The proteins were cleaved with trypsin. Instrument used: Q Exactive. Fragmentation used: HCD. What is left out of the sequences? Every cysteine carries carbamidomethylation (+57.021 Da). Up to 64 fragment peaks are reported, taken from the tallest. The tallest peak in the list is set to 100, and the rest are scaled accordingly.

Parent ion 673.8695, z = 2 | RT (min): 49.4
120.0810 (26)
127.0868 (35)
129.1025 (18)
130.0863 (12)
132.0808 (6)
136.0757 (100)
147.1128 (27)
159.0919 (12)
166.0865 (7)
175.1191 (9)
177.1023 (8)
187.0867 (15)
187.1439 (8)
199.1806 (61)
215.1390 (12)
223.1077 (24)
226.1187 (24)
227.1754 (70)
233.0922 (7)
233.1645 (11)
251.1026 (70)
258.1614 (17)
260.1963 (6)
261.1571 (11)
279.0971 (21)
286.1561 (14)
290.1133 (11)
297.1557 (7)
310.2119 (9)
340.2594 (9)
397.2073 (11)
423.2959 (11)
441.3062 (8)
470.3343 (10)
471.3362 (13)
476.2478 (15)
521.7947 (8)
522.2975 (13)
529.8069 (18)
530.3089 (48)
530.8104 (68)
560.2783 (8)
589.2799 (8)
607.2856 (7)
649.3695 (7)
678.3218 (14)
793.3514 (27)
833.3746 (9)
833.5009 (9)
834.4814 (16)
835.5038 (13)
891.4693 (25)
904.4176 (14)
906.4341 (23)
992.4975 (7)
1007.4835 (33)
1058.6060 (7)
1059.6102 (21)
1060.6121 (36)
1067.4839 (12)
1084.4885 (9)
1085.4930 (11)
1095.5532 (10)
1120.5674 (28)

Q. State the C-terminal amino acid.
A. K = lysine.

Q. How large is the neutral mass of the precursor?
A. 1345.724 Da, which is the difference m/z − 1.00728 multiplied by 2.

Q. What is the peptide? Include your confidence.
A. ILLTIDAMSQNK
Estimated confidence: confident, 99%

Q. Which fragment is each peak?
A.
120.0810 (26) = none
127.0868 (35) = none
129.1025 (18) = y(1)-18
130.0863 (12) = y(1)-17
132.0808 (6) = none
136.0757 (100) = none
147.1128 (27) = y(1)
159.0919 (12) = none
166.0865 (7) = none
175.1191 (9) = none
177.1023 (8) = none
187.0867 (15) = none
187.1439 (8) = none
199.1806 (61) = a(2)
215.1390 (12) = none
223.1077 (24) = none
226.1187 (24) = none
227.1754 (70) = b(2)
233.0922 (7) = none
233.1645 (11) = none
251.1026 (70) = none
258.1614 (17) = none
260.1963 (6) = none
261.1571 (11) = y(2)
279.0971 (21) = none
286.1561 (14) = none
290.1133 (11) = none
297.1557 (7) = none
310.2119 (9) = none
340.2594 (9) = b(3)
397.2073 (11) = none
423.2959 (11) = b(4)-18
441.3062 (8) = b(4)
470.3343 (10) = none
471.3362 (13) = none
476.2478 (15) = y(4)
521.7947 (8) = none
522.2975 (13) = none
529.8069 (18) = none
530.3089 (48) = none
530.8104 (68) = none
560.2783 (8) = none
589.2799 (8) = y(5)-18
607.2856 (7) = y(5)
649.3695 (7) = none
678.3218 (14) = y(6)
793.3514 (27) = y(7)
833.3746 (9) = none
833.5009 (9) = none
834.4814 (16) = none
835.5038 (13) = none
891.4693 (25) = none
904.4176 (14) = none
906.4341 (23) = y(8)
992.4975 (7) = none
1007.4835 (33) = y(9)
1058.6060 (7) = none
1059.6102 (21) = none
1060.6121 (36) = none
1067.4839 (12) = none
1084.4885 (9) = none
1085.4930 (11) = none
1095.5532 (10) = none
1120.5674 (28) = y(10)

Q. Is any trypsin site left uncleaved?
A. Missed sites: 0.

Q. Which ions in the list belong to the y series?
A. y1, y2, y4, y5, y6, y7, y8, y9 and y10.

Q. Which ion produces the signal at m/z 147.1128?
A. The ion at m/z 147.1128 is y(1), corresponding to the last residue (K), charge 1+.

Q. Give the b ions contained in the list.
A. b2, b3 and b4.